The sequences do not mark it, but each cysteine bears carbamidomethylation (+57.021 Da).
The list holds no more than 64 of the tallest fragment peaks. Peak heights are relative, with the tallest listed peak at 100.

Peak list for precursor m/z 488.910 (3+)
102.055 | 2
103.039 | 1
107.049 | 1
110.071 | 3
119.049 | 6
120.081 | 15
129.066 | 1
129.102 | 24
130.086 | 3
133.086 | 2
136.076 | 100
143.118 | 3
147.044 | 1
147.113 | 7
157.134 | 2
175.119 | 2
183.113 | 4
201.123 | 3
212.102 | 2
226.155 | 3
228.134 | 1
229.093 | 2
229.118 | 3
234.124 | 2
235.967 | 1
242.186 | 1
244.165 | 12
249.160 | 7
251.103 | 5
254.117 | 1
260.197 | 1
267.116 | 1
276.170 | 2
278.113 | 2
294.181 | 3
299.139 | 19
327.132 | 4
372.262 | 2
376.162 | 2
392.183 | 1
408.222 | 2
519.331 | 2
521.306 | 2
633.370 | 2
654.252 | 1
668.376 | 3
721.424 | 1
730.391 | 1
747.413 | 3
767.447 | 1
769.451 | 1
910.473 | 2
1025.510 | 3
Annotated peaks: 136.076 -> imm(Y), 129.102 -> y(1)-H2O, 299.139 -> a(2), 120.081 -> imm(F), 244.165 -> y(2), 147.113 -> y(1), 327.132 -> b(2), 130.086 -> y(1)-NH3, 201.123 -> int. LD-CO, 226.155 -> y(2)-H2O, 1025.510 -> y(8), 229.118 -> int. LD, 747.413 -> y(6), 372.262 -> y(3), 276.170 -> int. FK, 910.473 -> y(7), 278.113 -> int. YN, 519.331 -> y(4), 376.162 -> int. NNF, 633.370 -> y(5), 229.093 -> int. NN, 392.183 -> int. YLD, 730.391 -> y(6)-NH3
First choice: YYLDYNNFKPK
Estimated probability: 0.99
Elemental formula: C71H97N15O19; Monoisotopic mass: 1463.7085 Da; Bond coverage: 9 of 10; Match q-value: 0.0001; Observed mass: 1463.708 Da; Residues the ladder does not order: none

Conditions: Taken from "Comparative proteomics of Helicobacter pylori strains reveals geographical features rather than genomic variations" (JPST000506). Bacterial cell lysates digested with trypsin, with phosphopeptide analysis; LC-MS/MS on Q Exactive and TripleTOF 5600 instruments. Sample details: organism: Helicobacter pylori. The protein sample was treated with trypsin for digestion.